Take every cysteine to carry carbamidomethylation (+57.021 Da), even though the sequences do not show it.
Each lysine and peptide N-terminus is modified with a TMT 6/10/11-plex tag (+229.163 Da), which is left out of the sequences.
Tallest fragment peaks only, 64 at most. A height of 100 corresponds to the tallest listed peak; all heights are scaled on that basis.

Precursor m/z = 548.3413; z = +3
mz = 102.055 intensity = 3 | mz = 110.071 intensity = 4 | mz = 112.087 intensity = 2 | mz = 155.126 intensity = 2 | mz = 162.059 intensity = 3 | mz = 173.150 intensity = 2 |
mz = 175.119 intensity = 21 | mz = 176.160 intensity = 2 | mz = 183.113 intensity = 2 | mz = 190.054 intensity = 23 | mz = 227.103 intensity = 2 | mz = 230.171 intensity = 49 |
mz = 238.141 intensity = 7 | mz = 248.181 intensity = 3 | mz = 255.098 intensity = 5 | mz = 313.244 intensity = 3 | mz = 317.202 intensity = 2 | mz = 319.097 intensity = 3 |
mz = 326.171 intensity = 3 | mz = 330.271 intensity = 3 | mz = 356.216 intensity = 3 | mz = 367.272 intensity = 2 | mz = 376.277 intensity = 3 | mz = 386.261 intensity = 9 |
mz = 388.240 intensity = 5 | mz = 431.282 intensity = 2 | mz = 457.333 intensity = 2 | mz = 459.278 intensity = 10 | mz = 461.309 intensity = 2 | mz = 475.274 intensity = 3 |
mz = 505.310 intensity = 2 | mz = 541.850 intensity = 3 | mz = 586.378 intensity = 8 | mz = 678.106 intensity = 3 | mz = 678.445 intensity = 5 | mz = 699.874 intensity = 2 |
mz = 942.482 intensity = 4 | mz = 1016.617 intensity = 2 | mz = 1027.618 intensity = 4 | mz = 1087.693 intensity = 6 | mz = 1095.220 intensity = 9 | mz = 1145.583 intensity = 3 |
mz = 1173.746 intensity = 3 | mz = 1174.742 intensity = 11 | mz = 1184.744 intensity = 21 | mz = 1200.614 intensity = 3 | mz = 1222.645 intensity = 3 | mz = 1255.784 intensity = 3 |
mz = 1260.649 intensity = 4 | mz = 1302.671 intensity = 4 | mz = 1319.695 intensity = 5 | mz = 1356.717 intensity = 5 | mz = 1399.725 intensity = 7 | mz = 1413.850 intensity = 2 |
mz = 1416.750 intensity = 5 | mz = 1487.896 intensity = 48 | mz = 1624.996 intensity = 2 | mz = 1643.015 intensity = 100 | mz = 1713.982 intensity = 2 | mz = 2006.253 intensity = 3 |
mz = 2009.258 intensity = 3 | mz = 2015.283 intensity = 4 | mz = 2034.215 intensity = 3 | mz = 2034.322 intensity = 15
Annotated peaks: 376.277: y1 +K; 367.272: y2^2 +K; 1087.693: y5 +PQE; 1184.744: y6 +P; 1255.784: y7 +A; 317.202: b1 +S; 388.240: b2 +A; 459.278: b3 +A; 431.282: a3; 1643.015: prec; 102.055: imm E; 230.171: intact tag
Best hit: SAAPPQEKK - 90%
Explained intensity: 42% | Cleavages seen: 6 of 8 | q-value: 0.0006 | Protein: Calpastatin (CAST, P20810) | Position in protein: 270-278 | Taxon: Homo sapiens | Observed mass: 1642.002 Da | Order not fixed by the main ion series: P5-E7

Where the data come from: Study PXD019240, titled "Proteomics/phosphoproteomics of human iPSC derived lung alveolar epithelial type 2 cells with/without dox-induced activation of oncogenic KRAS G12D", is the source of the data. Species: Homo sapiens. Conditions of this sample: strain: iPSC line with NKX2-1 GFP and SFTPC tdTomato reporters; material: iPSC-derived alveolar epithelial type 2 cells; genotype: doxycycline-inducible KRAS G12D in AAVS1; extract: whole proteome; tmt mix: doxycycline vs vehicle. The digestion used trypsin. Measurements were performed with Q Exactive HF-X as the instrument. These are deconvoluted peaks, so an ion of higher charge, the precursor included, can appear at its 1+ m/z.